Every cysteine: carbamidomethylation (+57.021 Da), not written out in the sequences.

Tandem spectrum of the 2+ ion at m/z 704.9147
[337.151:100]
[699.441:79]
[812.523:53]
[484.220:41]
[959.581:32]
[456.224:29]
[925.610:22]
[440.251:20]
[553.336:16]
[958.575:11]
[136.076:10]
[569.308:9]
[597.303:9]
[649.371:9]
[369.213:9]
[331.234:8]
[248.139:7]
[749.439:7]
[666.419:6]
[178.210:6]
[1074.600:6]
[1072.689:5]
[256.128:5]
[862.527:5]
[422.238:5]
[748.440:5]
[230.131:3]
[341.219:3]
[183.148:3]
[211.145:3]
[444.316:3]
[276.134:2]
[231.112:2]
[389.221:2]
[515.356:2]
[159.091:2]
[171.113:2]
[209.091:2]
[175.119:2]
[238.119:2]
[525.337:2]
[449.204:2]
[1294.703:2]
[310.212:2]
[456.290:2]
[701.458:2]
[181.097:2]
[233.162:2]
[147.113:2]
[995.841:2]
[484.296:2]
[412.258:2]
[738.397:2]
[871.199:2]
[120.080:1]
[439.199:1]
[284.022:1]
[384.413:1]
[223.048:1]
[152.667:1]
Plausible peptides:
- (pyro)-EPQFIIPSAIAIK: favoured, 75%
Precursor neutral mass: 1407.815 Da
Fragment matches:
120.08,imm. F
147.11,y1
181.10,a2
183.15,internal IP-CO
209.09,b2
211.15,internal IP
238.12,internal PSA-H2O
248.14,internal QF-CO
256.13,internal PSA
276.13,internal QF
331.23,y3
337.15,b3
341.22,y7-H2O 2+
369.21,internal IPSA
389.22,internal QFI
440.25,internal PSAIA
444.32,y4
456.22,a4
484.22,b4
515.36,y5
553.34,internal PSAIAI
569.31,a5
597.30,b5
699.44,y7
812.52,y8
925.61,y9

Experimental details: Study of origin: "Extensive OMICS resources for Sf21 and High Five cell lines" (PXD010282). Species listed for the study: Spodoptera frugiperda and Trichoplusia ni. Recorded for this sample: strain: High Five; material: cells; extract: tryptic peptides, high pH reversed-phase prefractionated; method: MaxQuant Andromeda peak list, HCD FTMS. Peptides were generated by digestion with trypsin. Processing: isotope clusters collapsed and converted to charge 1; other peaks left as measured.